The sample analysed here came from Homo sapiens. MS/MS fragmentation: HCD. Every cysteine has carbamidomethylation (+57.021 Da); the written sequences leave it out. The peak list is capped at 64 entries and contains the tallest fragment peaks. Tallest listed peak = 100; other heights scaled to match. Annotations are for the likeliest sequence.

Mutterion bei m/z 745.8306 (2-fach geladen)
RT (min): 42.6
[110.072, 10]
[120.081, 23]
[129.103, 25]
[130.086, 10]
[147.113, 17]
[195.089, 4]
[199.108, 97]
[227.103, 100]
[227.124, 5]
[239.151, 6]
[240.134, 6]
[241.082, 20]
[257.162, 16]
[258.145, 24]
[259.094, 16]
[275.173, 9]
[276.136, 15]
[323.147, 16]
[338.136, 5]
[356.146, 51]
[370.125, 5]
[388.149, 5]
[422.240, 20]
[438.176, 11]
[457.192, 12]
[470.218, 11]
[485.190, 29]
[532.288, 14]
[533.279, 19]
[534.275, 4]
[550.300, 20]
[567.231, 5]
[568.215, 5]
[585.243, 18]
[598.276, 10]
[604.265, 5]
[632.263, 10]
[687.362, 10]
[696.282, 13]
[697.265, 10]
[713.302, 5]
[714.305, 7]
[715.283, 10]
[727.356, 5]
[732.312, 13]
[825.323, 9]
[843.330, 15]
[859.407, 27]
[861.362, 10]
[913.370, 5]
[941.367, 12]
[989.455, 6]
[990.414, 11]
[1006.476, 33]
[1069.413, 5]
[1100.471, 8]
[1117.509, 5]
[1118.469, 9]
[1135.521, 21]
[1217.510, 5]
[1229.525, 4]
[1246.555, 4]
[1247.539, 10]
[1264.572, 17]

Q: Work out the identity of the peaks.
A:
* 147.113 = y1 +K
* 275.173 = y2 +Q
* 422.240 = y3 +F
* 550.300 = y4 +Q
* 687.362 = y5 +H
* 859.407 = y7 +DG
* 1006.476 = y8 +F
* 1135.521 = y9 +E
* 1264.572 = y10 +E
* 227.103 = b2 +PE
* 356.146 = b3 +E
* 485.190 = b4 +E
* 632.263 = b5 +F
* 941.367 = b8 +DGH
* 129.103 = y1-H2O
* 130.086 = y1-NH3
* 257.162 = y2-H2O
* 258.145 = y2-NH3
* 532.288 = y4-H2O
* 533.279 = y4-NH3
* 727.356 = y6-NH3
* 989.455 = y8-NH3
* 1117.509 = y9-H2O
* 1246.555 = y10-H2O
* 1247.539 = y10-NH3
* 338.136 = b3-H2O
* 199.108 = a2
* 457.192 = a4
* 604.265 = a5
* 913.370 = a8
* 195.089 = int. GH
* 241.082 = int. EE-H2O
* 259.094 = int. EE
* 276.136 = int. QF
* 323.147 = int. GHQ
* 438.176 = int. DGHQ
* 470.218 = int. GHQF
* 110.072 = imm H
* 120.081 = imm F

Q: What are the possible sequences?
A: PEEEFDGHQFQK - 0.99

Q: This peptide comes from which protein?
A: Interferon alpha-4 (IFNA4, P05014), residues 62 to 73 (shared; other genes: 1).

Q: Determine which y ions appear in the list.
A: y1, y2, y3, y4, y5, y7, y8, y9 and y10.

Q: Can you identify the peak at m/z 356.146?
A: It is b3 at m/z 356.146: the first 3 residues (PEE), charge 1+.

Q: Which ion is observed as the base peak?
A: m/z 227.103: b2, the first 2 residues (PE), charge 1+.